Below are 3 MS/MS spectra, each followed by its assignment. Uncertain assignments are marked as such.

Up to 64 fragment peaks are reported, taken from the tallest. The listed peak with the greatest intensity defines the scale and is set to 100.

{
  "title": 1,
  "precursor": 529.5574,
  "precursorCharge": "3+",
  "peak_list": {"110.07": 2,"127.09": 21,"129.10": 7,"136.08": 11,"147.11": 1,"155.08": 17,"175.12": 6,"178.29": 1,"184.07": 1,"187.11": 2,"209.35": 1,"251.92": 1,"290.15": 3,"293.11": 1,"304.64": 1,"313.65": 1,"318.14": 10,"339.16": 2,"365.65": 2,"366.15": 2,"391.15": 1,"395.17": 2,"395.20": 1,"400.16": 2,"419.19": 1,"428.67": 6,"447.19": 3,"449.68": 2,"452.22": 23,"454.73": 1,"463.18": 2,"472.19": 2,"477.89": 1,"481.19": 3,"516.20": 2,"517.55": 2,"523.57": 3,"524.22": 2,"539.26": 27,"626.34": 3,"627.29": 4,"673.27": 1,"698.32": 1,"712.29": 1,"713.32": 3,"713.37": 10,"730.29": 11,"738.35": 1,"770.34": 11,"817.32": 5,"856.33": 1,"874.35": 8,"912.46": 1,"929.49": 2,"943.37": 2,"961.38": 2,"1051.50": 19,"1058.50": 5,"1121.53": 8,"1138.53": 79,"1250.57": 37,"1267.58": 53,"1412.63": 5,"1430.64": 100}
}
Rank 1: GGGGHGSYGSGSSSGGYR
Certainty: 99%
Modified residues: none
Intensity explained: 24%
Source protein: Keratin, type II cytoskeletal 1 (KRT1, P04264)
Residues: 571-588
Annotated peaks: 539.26 (y_5) | 452.22 (y_4) | 770.34 (y_8) | 136.08 (imm Y) | 730.29 (b_9) | 874.35 (b_11) | 175.12 (y_1) | 428.67 (b_11-H2O²⁺) | 817.32 (b_10) | 713.32 (y_7) | 481.19 (b_12²⁺) | 472.19 (b_12-H2O²⁺) | 961.38 (b_12) | 400.16 (b_10-H2O²⁺) | 366.15 (b_5) | 110.07 (imm H) | 943.37 (b_12-H2O) | 365.65 (b_9²⁺) | 856.33 (b_11-H2O) | 673.27 (b_8) | 712.29 (b_9-H2O) | 304.64 (y_6-H2O²⁺) | 395.20 (y_3) | 313.65 (y_6²⁺)

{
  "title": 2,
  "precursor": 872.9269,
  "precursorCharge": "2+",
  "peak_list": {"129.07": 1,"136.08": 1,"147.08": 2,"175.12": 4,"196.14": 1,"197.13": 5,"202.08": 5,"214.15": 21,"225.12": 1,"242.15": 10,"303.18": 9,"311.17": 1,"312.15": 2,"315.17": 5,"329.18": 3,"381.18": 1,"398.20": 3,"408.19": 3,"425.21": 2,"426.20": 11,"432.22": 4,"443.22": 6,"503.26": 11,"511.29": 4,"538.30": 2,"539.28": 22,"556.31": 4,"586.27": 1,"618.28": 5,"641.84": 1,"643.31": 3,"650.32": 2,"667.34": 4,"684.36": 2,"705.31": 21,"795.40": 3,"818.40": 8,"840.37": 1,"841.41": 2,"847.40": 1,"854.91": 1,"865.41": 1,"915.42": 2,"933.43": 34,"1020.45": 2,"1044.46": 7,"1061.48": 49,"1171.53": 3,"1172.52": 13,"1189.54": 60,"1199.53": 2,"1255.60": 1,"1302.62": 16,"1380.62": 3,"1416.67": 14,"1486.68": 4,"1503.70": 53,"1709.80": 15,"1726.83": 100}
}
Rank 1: QISNLQQS(fo)ISDAEQR
Certainty: 90%
Modified residues: formylation on S8
Intensity explained: 73%
Source protein: Keratin, type II cytoskeletal 1 (KRT1, P04264)
Residues: 418-432
Annotated peaks: 1189.54 (y_10) | 1503.70 (y_13) | 1061.48 (y_9) | 933.43 (y_8) | 539.28 (b_5-NH3) | 214.15 (a_2) | 705.31 (y_6) | 1302.62 (y_11) | 1416.67 (y_12) | 1172.52 (y_10-NH3) | 503.26 (y_4) | 426.20 (b_4-NH3) | 242.15 (b_2) | 303.18 (y_2) | 818.40 (y_7) | 1044.46 (y_9-NH3) | 443.22 (b_4) | 618.28 (y_5) | 315.17 (internal ISN) | 202.08 (internal SN) | 1486.68 (y_13-NH3) | 667.34 (b_6-NH3) | 432.22 (y_3) | 175.12 (y_1) | 556.31 (b_5) | 329.18 (b_3) | 1171.53 (y_10-H2O) | 795.40 (b_7-NH3) | 425.21 (b_4-H2O) | 684.36 (b_6) | 538.30 (b_5-H2O) | 312.15 (b_3-NH3) | 915.42 (y_8-H2O) | 586.27 (y_10-H2O²⁺) | 225.12 (b_2-NH3) | 311.17 (b_3-H2O)

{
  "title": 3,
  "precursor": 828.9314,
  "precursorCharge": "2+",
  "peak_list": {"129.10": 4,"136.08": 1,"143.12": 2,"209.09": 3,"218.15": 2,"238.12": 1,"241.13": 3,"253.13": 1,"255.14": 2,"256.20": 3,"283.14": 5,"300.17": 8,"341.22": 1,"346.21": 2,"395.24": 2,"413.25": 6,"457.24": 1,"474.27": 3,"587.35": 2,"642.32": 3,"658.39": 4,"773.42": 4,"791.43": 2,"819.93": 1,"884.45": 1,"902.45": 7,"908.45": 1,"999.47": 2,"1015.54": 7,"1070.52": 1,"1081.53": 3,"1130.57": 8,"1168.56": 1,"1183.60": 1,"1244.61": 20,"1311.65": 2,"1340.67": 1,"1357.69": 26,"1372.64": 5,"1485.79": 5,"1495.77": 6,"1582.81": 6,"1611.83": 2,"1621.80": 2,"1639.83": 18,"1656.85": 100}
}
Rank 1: (cam)-NKLNDLEDALQQAK
Certainty: 80%
Other candidates: NK(cam)LNDLEDALQQAK, 10%
These differ only in where the modification sits.
Source protein: Keratin, type II cytoskeletal 1 (KRT1, P04264)
Residues: 442-455
Annotated peaks (top candidate): 1656.85 (parent) | 1357.69 (y_12) | 1244.61 (y_11) | 1130.57 (y_10) | 300.17 (b_2) | 902.45 (y_8) | 1015.54 (y_9) | 413.25 (b_3) | 1485.79 (y_13) | 283.14 (b_2-NH3) | 658.39 (y_6) | 773.42 (y_7) | 129.10 (y_1-H2O) | 474.27 (y_4) | 642.32 (b_5) | 395.24 (b_3-H2O) | 999.47 (b_8) | 1311.65 (b_11) | 218.15 (y_2) | 346.21 (y_3) | 587.35 (y_5) | 819.93 (parent-H2O²⁺) | 1183.60 (b_10) | 1340.67 (y_12-NH3) | 457.24 (y_4-NH3) | 884.45 (b_7) | 1070.52 (b_9)

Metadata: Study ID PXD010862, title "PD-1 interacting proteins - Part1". Sample organism: Mus musculus. The peptides result from digestion with trypsin. Acquired on Orbitrap Fusion Lumos. Where isotope peaks gave a fragment's charge, it was converted to its singly charged m/z.